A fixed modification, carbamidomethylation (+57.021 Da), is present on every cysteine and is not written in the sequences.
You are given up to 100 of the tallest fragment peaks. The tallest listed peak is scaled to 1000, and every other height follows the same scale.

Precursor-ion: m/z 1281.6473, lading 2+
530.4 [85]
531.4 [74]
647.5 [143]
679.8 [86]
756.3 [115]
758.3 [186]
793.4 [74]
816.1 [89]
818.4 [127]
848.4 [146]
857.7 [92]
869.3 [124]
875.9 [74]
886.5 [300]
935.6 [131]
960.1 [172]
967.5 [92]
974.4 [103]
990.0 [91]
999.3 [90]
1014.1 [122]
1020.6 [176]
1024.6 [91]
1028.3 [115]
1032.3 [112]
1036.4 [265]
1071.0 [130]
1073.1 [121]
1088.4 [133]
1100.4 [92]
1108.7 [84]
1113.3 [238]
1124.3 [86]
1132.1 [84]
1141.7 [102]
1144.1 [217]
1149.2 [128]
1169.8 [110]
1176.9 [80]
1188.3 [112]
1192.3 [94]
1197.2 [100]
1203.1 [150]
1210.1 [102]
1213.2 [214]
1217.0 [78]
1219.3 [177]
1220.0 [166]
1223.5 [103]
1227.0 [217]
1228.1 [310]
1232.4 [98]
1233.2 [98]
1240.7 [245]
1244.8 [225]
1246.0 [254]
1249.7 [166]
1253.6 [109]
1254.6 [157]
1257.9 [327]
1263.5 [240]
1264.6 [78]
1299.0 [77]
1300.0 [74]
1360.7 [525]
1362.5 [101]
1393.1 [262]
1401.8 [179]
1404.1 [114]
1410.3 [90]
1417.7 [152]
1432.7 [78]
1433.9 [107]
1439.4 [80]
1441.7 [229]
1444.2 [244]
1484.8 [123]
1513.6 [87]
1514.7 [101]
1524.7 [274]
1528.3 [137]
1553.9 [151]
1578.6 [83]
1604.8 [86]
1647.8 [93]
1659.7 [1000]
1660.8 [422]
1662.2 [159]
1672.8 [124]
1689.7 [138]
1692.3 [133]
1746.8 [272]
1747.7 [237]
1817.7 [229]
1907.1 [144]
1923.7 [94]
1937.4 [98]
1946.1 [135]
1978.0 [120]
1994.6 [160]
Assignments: 530.4 [y5], 758.3 [y7-H2O], 1020.6 [y9], 1263.5 [y11], 1264.6 [y11+i], 1360.7 [y12], 1524.7 [b14-H2O], 1659.7 [y15], 1660.8 [y15+i], 1689.7 [b15], 1746.8 [y16], 1747.7 [y16+i], 1817.7 [y17]
Candidate sequences:
1. NEFLIQASPSDPENFPFVVLGNK [90%]
PTMs: none
Chemical formula: C118H176N28O36
Calculated monoisotopic mass: 2561.2802 Da
Share of listed intensity explained: 25%
Bonds covered: 8 of 22
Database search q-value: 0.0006
Residues the ladder does not order: N1-Q6, P9-D11, E13-N14, P16-V18, V19-K23

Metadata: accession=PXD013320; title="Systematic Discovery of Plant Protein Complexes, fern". Sampled organism(s): Ceratopteris richardii. Recorded for this sample: run type: fraction series; material: frond extract; extract: native extract, size exclusion chromatography. Protein cleavage by trypsin. Spectra were acquired on Orbitrap Fusion. The fragment scans are low resolution (about ±0.5 m/z).